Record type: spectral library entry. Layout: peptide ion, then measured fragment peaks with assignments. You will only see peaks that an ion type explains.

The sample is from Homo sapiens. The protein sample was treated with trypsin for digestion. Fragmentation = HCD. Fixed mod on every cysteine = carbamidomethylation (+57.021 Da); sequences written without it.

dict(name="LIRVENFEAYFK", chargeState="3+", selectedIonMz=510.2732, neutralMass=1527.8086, ions=[(102.054, 21, "Imm-E"), (120.080, 100, "Imm-F"), (129.101, 29, "y1-H2O"), (130.085, 13, "y1-NH3"), (136.075, 29, "Imm-Y"), (147.112, 28, "y1"), (199.179, 14, "a2"), (207.111, 9, "internal-AY-CO"), (235.108, 7, "internal-AY"), (294.179, 44, "y2"), (306.198, 6, "b5 2+"), (383.277, 7, "b3"), (457.241, 24, "y3"), (482.347, 6, "b4"), (528.277, 44, "y4"), (611.382, 23, "b5"), (639.305, 12, "y5-H2O"), (651.823, 12, "y10 2+"), (657.317, 33, "y5"), (699.852, 16, "y11-NH3 2+"), (708.361, 22, "y11 2+"), (725.422, 63, "b6"), (844.499, 13, "a7"), (872.493, 13, "b7")])
Est. probability: 99%

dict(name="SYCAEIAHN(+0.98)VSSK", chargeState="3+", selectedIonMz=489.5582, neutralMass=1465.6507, ions=[(102.055, 12, "Imm-E"), (110.072, 33, "Imm-H"), (129.102, 35, "y1-H2O"), (130.086, 10, "y1-NH3"), (133.043, 20, "Imm-C(cam)"), (136.076, 61, "Imm-Y"), (147.113, 17, "y1"), (173.092, 4, "internal-AE-CO"), (201.087, 4, "internal-AE"), (204.080, 23, "internal-CA-CO"), (209.103, 5, "internal-AH"), (223.108, 100, "a2"), (232.075, 16, "internal-CA"), (234.144, 5, "y2"), (321.177, 11, "y3"), (336.666, 5, "y6 2+"), (361.116, 25, "internal-CAE"), (420.245, 5, "y4"), (535.272, 13, "y5"), (672.330, 11, "y6"), (743.375, 11, "y7"), (856.447, 5, "y8")])
Est. probability: 99%

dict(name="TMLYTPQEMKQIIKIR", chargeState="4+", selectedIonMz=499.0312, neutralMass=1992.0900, ions=[(101.071, 27, "Imm-Q"), (102.055, 12, "Imm-E"), (104.053, 24, "Imm-M"), (136.076, 82, "Imm-Y"), (171.113, 8, "internal-TP-CO"), (175.119, 26, "y1"), (181.097, 5, "internal-TP-H2O"), (198.123, 4, "internal-PQ-CO"), (199.108, 7, "internal-TP"), (205.101, 100, "a2"), (217.137, 16, "internal-ML-CO"), (226.119, 18, "internal-PQ"), (233.096, 36, "b2"), (237.123, 19, "internal-YT-CO"), (245.131, 5, "internal-ML"), (249.160, 58, "internal-LY-CO"), (258.107, 4, "internal-QE"), (260.143, 5, "internal-MK"), (265.118, 14, "internal-YT"), (277.154, 28, "internal-LY"), (288.203, 6, "y2"), (346.179, 5, "b3"), (355.161, 16, "internal-PQE"), (378.202, 7, "internal-LYT"), (416.299, 21, "y3"), (449.815, 5, "y7 2+"), (456.213, 5, "internal-TPQE"), (461.942, 38, "y11 3+"), (486.202, 5, "internal-PQEM"), (495.623, 9, "y12 3+"), (515.336, 5, "y8 2+"), (529.382, 22, "y4"), (570.848, 6, "y9-H2O 2+"), (579.857, 8, "y9 2+"), (634.885, 9, "y10-H2O 2+"), (635.374, 13, "y10-NH3 2+"), (642.471, 13, "y5"), (643.882, 13, "y10 2+"), (683.903, 8, "y11-NH3 2+"), (692.411, 90, "y11 2+"), (733.930, 5, "y12-H2O 2+"), (742.935, 29, "y12 2+"), (770.528, 19, "y6"), (824.465, 11, "y13 2+"), (898.622, 10, "y7"), (1029.663, 10, "y8"), (1158.711, 14, "y9")])
Est. probability: 99%